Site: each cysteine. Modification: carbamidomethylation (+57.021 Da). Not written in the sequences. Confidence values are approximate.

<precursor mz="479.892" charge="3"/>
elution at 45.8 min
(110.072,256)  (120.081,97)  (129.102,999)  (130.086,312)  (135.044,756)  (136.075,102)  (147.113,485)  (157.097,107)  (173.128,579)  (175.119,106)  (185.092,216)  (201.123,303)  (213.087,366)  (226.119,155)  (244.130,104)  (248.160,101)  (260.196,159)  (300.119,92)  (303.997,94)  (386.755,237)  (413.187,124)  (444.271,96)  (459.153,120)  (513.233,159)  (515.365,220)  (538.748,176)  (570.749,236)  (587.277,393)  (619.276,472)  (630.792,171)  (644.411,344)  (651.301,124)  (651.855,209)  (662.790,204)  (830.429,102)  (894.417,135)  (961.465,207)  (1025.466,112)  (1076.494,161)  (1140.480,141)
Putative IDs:
  ISPDMDKDEM(ox)LK (confidence 99%)
Chemical formula: C59H100N14O23S2 | Monoisotopic mass: 1436.6527 Da | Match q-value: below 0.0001 | Source protein: Dihydroorotate dehydrogenase (quinone) (pyrD, A0AAI8MMI6) | Protein positions: 216-227 | Observed mass: 1436.654 Da | Order taken from the database: D6-K7, D8-M10
Explained peaks: 129.102 = y1-H2O, 130.086 = y1-NH3, 147.113 = y1, 173.128 = a2, 201.123 = b2, 260.196 = y2, 300.119 = int(SPD), 413.187 = y10+++, 459.153 = int(PDMD), 513.233 = y8++, 538.748 = y9-CH4SO++, 570.749 = y9++, 587.277 = y10-CH4SO++, 619.276 = y10++, 630.792 = y11-CH4SO++, 651.301 = y5, 662.790 = y11++, 830.429 = y7-CH4SO, 894.417 = y7, 961.465 = y8-CH4SO, 1025.466 = y8, 1076.494 = y9-CH4SO, 1140.480 = y9

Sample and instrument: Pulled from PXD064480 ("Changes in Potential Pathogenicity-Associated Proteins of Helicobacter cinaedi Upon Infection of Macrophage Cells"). Organism: Helicobacter cinaedi CCUG 18818 = ATCC BAA-847. The sample: strain: ATCC BAA-847. The protein sample was treated with trypsin for digestion. The experiment used Q Exactive HF as its mass spectrometer.